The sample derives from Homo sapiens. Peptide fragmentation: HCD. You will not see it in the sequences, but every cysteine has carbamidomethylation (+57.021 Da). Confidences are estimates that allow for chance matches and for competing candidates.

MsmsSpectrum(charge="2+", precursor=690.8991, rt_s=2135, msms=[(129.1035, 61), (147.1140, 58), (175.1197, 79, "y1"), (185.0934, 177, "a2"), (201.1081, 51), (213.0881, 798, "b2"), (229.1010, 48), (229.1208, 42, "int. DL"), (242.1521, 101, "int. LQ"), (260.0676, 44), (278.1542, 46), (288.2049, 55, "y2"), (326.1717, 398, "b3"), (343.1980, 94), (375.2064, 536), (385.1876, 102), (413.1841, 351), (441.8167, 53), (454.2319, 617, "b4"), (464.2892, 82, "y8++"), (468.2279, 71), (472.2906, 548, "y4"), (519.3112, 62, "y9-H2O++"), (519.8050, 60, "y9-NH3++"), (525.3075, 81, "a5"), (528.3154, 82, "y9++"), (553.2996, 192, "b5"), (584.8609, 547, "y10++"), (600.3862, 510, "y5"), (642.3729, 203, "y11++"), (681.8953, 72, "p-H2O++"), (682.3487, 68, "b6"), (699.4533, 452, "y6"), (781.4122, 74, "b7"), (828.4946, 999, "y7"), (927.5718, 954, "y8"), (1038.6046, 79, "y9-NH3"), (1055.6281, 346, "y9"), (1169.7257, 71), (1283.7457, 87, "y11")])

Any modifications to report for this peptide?
The answer is no.

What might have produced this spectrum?
PDLQVEVKPSIR 0.99

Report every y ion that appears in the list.
y1, y2, y4, y5, y6, y7, y8, y9, y10 and y11.

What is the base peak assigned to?
The signal at m/z 828.4946 corresponds to y7, namely the last 7 residues (EVKPSIR), charge 1+.